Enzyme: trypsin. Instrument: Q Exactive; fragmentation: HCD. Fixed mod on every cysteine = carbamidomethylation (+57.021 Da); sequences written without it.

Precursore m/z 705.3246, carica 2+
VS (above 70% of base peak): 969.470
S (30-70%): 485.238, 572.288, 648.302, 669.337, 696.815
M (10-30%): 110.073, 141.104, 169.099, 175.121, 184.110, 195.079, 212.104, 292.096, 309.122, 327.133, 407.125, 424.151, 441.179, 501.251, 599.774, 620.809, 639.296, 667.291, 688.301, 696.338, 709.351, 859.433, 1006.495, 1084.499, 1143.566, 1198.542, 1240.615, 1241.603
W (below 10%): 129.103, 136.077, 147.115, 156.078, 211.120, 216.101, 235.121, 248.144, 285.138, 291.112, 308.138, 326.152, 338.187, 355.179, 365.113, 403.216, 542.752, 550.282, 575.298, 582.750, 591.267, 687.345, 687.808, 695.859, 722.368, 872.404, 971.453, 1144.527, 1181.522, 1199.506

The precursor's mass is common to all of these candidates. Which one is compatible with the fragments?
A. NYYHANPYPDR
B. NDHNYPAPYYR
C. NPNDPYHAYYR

(C)

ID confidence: 0.99
Peak annotations: 175.121 [y1] | 338.187 [y2] | 501.251 [y3] | 572.288 [y4] | 709.351 [y5] | 355.179 [y5^2] | 969.470 [y7] | 485.238 [y7^2] | 1084.499 [y8] | 542.752 [y8^2] | 1198.542 [y9] | 599.774 [y9^2] | 648.302 [y10^2] | 212.104 [b2] | 326.152 [b3] | 441.179 [b4] | 1181.522 [y9-NH3] | 591.267 [y9-NH3^2] | 639.296 [y10-H2O^2] | 195.079 [b2-NH3] | 308.138 [b3-H2O] | 309.122 [b3-NH3] | 424.151 [b4-NH3] | 184.110 [a2] | 696.815 [precursor-NH3^2] | 327.133 [int PND] | 110.073 [imm(H)] | 136.077 [imm(Y)]